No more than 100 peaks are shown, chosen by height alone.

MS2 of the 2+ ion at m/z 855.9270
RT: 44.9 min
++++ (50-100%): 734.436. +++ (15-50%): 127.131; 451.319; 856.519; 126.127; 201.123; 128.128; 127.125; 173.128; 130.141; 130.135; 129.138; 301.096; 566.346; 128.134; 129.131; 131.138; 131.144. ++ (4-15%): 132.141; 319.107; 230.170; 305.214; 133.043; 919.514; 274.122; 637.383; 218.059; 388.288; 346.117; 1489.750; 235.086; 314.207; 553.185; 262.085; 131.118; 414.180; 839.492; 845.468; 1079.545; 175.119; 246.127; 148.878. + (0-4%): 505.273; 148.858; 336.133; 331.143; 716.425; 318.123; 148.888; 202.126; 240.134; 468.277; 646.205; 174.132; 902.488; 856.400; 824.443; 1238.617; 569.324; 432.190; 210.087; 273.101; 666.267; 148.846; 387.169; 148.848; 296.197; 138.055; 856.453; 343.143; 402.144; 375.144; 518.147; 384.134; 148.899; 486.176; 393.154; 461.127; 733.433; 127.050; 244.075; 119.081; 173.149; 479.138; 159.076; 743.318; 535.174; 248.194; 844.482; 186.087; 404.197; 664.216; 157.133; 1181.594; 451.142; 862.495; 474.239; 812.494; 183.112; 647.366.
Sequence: TVLC[+57.0215]GTC[+57.0215]GQPADK[+304.2071]
How sure: secure
Lower-ranked matches: none found
Mods: carbamidomethylation on C4, carbamidomethylation on C7 and a TMTpro tag on K13
Formula: C64[13C]7H120N18[15N]2O24S2
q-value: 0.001
Neutral mass: 1709.839 Da
Ion assignments:
126.127  reporter ion
127.125  reporter ion
127.131  reporter ion
128.128  reporter ion
128.134  reporter ion
129.131  reporter ion
129.138  reporter ion
130.135  reporter ion
130.141  reporter ion
131.138  reporter ion
131.144  reporter ion
132.141  reporter ion
133.043  Imm-C(cam)
159.076  internal-GT
173.128  a2
174.132  a2 iso1
183.112  b2-H2O
186.087  internal-GQ
201.123  b2
202.126  b2 iso1
218.059  internal-C[+57.0215]G
244.075  internal-TC[+57.0215]-H2O
246.127  internal-LC[+57.0215]-CO
262.085  internal-TC[+57.0215]
274.122  internal-LC[+57.0215]
296.197  b3-H2O
301.096  internal-C[+57.0215]GT-H2O
305.214  tag ion
314.207  b3
319.107  internal-C[+57.0215]GT
331.143  internal-LC[+57.0215]G
346.117  internal-C[+57.0215]GQ
432.190  internal-LC[+57.0215]GT
451.319  y1
474.239  b4
479.138  internal-C[+57.0215]GTC[+57.0215]
566.346  y2
637.383  y3
716.425  y4-H2O
734.436  y4
844.482  y5-H2O
845.468  y5-NH3
862.495  y5
902.488  y6-NH3
919.514  y6
1079.545  y7

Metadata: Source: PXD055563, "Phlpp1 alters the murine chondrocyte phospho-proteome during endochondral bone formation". Sample origin: Mus musculus. Enzyme used for proteolysis: trypsin. The mass spectrometer used for acquisition was Orbitrap Fusion Lumos.